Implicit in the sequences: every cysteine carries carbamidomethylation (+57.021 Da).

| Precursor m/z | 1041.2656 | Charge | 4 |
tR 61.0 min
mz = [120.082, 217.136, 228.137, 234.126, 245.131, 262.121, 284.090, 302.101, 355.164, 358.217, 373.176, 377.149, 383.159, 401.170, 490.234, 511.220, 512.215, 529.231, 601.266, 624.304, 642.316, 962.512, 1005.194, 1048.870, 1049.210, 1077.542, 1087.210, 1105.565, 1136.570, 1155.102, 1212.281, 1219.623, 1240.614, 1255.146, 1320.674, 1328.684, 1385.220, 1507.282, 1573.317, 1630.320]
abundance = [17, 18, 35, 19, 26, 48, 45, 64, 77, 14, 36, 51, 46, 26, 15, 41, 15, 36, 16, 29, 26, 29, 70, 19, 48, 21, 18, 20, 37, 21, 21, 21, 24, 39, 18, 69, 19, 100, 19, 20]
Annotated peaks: 962.512 = y8, 1077.542 = y9 +D, 1240.614 = y10 +Y, 1105.565 = y18 2+, 1155.102 = y19 2+ +V, 1219.623 = y20 2+ +E, 1255.146 = y21 2+ +A, 1328.684 = y22 2+ +F, 1385.220 = y23 2+ +I, 1507.282 = y25 2+ +PF, 1005.194 = y25 3+, 1048.870 = y26 3+ +M, 1630.320 = y27 2+ +D, 1087.210 = y27 3+, 302.101 = b3 +EGD, 401.170 = b4 +V, 529.231 = b5 +Q, 642.316 = b6 +L, 284.090 = b3-H2O, 383.159 = b4-H2O, 511.220 = b5-H2O, 624.304 = b6-H2O, 373.176 = a4, 217.136 = internal-PF-CO, 228.137 = internal-VQ, 234.126 = internal-NF-CO, 245.131 = internal-PF, 262.121 = internal-NF, 358.217 = internal-PFI, 377.149 = internal-NFD, 490.234 = internal-LNFD, 120.082 = Imm-F, 1049.210 = y26 3+ isotope
Hits:
  EGDVQLNFDMPFIFAEVNADRITWLYDNTTGKQWK [highly likely, 90%]
Modified residues: none
Chemical formula: C190H277N47O57S
Monoisotopic mass: 4160.9942 Da
From protein: Protein-glutamine gamma-glutamyltransferase E (TGM3, Q08188)
Position in protein: 377-411
Protein's organism: Homo sapiens
Observed mass: 4161.033 Da
Order not fixed by the main ion series: E1-D3, N7-F8, P11-F12, N18-L25, N28-K35

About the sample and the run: Organism(s): Homo sapiens. Proteolysis: trypsin. The peptide ions were fragmented by HCD.